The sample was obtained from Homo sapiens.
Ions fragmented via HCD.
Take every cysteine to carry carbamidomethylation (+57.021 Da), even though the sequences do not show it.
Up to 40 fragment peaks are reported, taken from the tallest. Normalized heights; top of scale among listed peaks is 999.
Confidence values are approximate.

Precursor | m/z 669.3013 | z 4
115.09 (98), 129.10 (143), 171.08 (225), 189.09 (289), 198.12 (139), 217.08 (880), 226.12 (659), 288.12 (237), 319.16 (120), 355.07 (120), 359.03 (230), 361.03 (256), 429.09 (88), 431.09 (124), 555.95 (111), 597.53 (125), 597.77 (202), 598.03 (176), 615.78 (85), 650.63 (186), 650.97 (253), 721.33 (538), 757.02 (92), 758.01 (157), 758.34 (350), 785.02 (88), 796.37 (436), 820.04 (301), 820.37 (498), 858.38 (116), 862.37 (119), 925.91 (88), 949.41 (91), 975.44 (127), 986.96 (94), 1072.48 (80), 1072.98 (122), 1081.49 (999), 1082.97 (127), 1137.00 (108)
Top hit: TDAPQPDVKEEEEEKEEEKDKGD
Assignment confidence: 90%
Modifications: none
Formula: C109H172N28O50
Calculated monoisotopic mass: 2673.1777 Da
Share of listed intensity explained: 73%
Bonds covered: 9 of 22
Protein match: Calnexin (CANX, P27824)
Residues: 517-539
Taxon: Homo sapiens
Observed mass: 2673.176 Da
Stretches of unproven order: P4-Q5, P6-D7, K9-K15, E17-D20, K21-D23
Annotation:
- 319.16: y3
- 820.37: y7
- 949.41: y8
- 925.91: y15^2
- 975.44: y16^2
- 650.63: y16^3
- 1081.49: y18^2
- 721.33: y18^3
- 796.37: y20^3
- 597.53: y20^4
- 820.04: y21^3
- 858.38: y22^3
- 217.08: b2
- 288.12: b3
- 1072.48: y18-H2O^2
- 1072.98: y18-NH3^2
- 1137.00: y19-NH3^2
- 189.09: a2
- 198.12: internal PQ-CO
- 226.12: internal PQ
- 597.77: y20^4 isotope
- 598.03: y20^4 2nd isotope
- 650.97: y16^3 isotope